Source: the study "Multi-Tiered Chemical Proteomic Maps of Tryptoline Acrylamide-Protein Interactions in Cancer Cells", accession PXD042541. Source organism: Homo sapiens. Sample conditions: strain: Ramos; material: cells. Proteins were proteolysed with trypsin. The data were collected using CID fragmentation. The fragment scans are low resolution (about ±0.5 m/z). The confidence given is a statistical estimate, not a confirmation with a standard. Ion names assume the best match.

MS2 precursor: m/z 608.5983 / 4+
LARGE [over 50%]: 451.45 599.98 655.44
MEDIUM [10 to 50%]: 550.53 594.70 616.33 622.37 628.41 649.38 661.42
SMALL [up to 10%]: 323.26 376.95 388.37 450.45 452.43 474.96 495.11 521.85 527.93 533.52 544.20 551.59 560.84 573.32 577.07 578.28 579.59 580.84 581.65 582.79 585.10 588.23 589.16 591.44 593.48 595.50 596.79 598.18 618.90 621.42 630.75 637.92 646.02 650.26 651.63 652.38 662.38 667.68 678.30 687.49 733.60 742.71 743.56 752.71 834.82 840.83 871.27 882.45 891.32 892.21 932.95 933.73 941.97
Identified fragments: 451.45: y1, 452.43: y1 iso1, 550.53: y2, 551.59: y2 iso1, 628.41: b10-H2O^2, 651.63: y3, 742.71: b12^2, 891.32: b15^2
Candidate: (+304.21)-EHASGDSVVSPLPVTTVK(+304.21) 0.99
Chemical formula: C95[13C]14H181N23[15N]4O34
Share of listed intensity explained: 22%
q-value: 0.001
Order not shown by the fragments: E1-L12, P13-T15